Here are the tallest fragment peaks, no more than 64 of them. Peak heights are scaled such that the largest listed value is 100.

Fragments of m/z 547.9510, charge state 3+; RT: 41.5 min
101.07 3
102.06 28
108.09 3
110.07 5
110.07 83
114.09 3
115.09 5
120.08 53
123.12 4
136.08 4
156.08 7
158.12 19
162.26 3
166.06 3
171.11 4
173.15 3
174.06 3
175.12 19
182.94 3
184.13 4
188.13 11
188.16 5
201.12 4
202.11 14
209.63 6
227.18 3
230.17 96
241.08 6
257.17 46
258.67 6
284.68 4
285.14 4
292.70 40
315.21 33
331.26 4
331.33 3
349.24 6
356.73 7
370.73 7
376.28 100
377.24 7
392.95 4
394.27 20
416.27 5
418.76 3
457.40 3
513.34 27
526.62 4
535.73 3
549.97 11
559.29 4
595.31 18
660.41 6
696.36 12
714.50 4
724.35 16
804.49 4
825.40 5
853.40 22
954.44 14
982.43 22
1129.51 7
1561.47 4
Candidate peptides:
1. [TMT6plex]-FW[Dioxidation]EEEFHK[TMT6plex] - probable
PTMs: a TMT 6/10/11-plex tag on the N-terminus, dioxidation on W2 and a TMT 6/10/11-plex tag on K8 | Formula: C72[13C]8H110N14[15N]2O21 | Theoretical neutral mass: 1640.8241 Da | Bonds covered: 7 of 7 | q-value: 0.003 | Source protein: Cysteine--tRNA ligase, cytoplasmic (Cars1, Q9ER72) | Protein's organism: Mus musculus | Neutral mass: 1640.831 Da | Order not fixed by the main ion series: none
Labelled peaks:
101.07 3 unassigned
102.06 28 immonium E
108.09 3 unassigned
110.07 5 unassigned
110.07 83 immonium H
114.09 3 unassigned
115.09 5 unassigned
120.08 53 immonium F
123.12 4 unassigned
136.08 4 unassigned
156.08 7 unassigned
158.12 19 unassigned
162.26 3 unassigned
166.06 3 unassigned
171.11 4 unassigned
173.15 3 unassigned
174.06 3 unassigned
175.12 19 unassigned
182.94 3 unassigned
184.13 4 unassigned
188.13 11 unassigned
188.16 5 unassigned
201.12 4 unassigned
202.11 14 unassigned
209.63 6 unassigned
227.18 3 unassigned
230.17 96 whole tag
241.08 6 unassigned
257.17 46 y2²⁺
258.67 6 unassigned
284.68 4 unassigned
285.14 4 int(FH)
292.70 40 unassigned
315.21 33 unassigned
331.26 4 unassigned
331.33 3 unassigned
349.24 6 a1
356.73 7 unassigned
370.73 7 unassigned
376.28 100 y1
377.24 7 b1
392.95 4 unassigned
394.27 20 unassigned
416.27 5 unassigned
418.76 3 unassigned
457.40 3 unassigned
513.34 27 y2
526.62 4 unassigned
535.73 3 unassigned
549.97 11 unassigned
559.29 4 unassigned
595.31 18 b2
660.41 6 y3
696.36 12 a3
714.50 4 unassigned
724.35 16 b3
804.49 4 unassigned
825.40 5 a4
853.40 22 b4
954.44 14 a5
982.43 22 b5
1129.51 7 b6
1561.47 4 unassigned

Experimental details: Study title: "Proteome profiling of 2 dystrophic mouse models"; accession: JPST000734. Biological source: Mus musculus. Recorded for this sample: strain: C57BL/6 background; material: tibialis anterior muscle; health: mixed: healthy and Duchenne muscular dystrophy models; time: 80 weeks of age; multiplexed genotypes: wild type, mdx, mdx52 (3 mice each); fraction: IEF fraction 67. Protease used: trypsin. MS instrument: Q Exactive | fragmentation: HCD.